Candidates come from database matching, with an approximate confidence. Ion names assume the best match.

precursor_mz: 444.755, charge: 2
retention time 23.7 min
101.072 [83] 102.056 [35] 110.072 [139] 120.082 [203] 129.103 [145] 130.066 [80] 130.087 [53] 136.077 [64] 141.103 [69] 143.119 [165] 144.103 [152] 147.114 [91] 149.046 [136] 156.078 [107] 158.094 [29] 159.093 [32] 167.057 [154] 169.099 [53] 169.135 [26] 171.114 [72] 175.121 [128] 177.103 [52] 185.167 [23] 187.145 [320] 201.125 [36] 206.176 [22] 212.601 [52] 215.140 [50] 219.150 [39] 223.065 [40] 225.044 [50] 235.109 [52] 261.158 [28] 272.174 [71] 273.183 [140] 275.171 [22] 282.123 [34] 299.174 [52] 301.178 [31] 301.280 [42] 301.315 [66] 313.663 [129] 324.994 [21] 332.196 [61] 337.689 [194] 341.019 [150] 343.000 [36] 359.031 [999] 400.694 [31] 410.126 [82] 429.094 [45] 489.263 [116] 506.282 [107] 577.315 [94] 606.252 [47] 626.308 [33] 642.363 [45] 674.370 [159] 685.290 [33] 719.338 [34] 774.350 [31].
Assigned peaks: 175.12 = y1 +R | 506.28 = y4 +SML | 577.32 = y5 +A | 674.37 = y6 +P | 337.69 = y6²⁺ | 215.14 = b2 +TL | 158.09 = y1-NH3 | 187.15 = a2
Putative peptide: TLPASMLR (0.95)
Mods: none
Formula: C38H69N11O11S
Monoisotopic mass: 887.4899 Da
Matched intensity: 19%
Cleavages seen: 4 of 7
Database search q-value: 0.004
Protein: Matrix-remodeling-associated protein 5 (MXRA5, Q9NR99)
Location: 197-204
Species: Homo sapiens
Observed mass: 887.495 Da

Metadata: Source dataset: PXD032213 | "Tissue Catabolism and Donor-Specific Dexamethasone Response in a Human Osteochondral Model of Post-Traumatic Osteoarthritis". The sample under study is from Homo sapiens. Recorded for this sample: material: explant culture medium; clinical group: normal (Collins grade 0-1); treatment: mechanical injury + TNF-alpha/IL-6/sIL-6R; dose: 60% strain impact; 25 ng/mL TNF-alpha + 50 ng/mL IL-6 + 250 ng/mL sIL-6R; time: pooled medium days 3-21; medium: low-glucose phenol red-free DMEM. Cleavage enzyme: trypsin. Fragmentation: HCD; instrument: Q Exactive HF-X.